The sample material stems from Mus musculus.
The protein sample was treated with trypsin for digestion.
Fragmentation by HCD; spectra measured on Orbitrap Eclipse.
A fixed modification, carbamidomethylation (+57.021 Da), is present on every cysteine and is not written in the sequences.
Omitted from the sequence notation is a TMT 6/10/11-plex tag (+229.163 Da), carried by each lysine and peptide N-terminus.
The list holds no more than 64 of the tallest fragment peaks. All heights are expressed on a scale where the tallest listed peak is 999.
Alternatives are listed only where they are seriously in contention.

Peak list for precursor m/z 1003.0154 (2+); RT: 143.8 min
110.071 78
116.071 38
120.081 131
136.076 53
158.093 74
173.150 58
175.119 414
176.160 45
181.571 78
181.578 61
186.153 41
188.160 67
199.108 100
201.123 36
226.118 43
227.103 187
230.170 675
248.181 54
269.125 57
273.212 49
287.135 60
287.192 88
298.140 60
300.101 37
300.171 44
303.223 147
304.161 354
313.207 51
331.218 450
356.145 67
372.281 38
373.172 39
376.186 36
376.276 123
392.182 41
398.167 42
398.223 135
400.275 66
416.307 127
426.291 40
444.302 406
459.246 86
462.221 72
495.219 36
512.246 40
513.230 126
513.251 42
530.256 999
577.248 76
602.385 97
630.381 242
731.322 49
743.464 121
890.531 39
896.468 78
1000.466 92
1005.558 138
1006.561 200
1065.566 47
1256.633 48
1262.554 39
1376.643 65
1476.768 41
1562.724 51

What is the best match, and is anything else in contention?
TLWLFDINQDPEER - 99%

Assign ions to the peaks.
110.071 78 ?
116.071 38 ?
120.081 131 Imm-F
136.076 53 ?
158.093 74 y1-NH3
173.150 58 ?
175.119 414 y1
176.160 45 ?
181.571 78 ?
181.578 61 ?
186.153 41 ?
188.160 67 ?
199.108 100 internal-PE-CO
201.123 36 ?
226.118 43 ?
227.103 187 internal-PE
230.170 675 tag ion
248.181 54 ?
269.125 57 ?
273.212 49 ?
287.135 60 y2-NH3
287.192 88 ?
298.140 60 ?
300.101 37 ?
300.171 44 internal-LW
303.223 147 a1
304.161 354 y2
313.207 51 ?
331.218 450 b1
356.145 67 internal-PEE
372.281 38 ?
373.172 39 ?
376.186 36 internal-LFD
376.276 123 ?
392.182 41 ?
398.167 42 ?
398.223 135 ?
400.275 66 ?
416.307 127 a2
426.291 40 b2-H2O
444.302 406 b2
459.246 86 ?
462.221 72 ?
495.219 36 ?
512.246 40 y4-H2O
513.230 126 y4-NH3
513.251 42 ?
530.256 999 y4
577.248 76 ?
602.385 97 a3
630.381 242 b3
731.322 49 ?
743.464 121 b4
890.531 39 b5
896.468 78 ?
1000.466 92 y8
1005.558 138 b6
1006.561 200 ?
1065.566 47 ?
1256.633 48 ?
1262.554 39 y10
1376.643 65 ?
1476.768 41 ?
1562.724 51 ?

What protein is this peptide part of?
Arylsulfatase B (Arsb, P50429), residues 472 to 485.

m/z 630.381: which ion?
The peak at m/z 630.381 belongs to b3, i.e. the first 3 residues (TLW), charge 1+.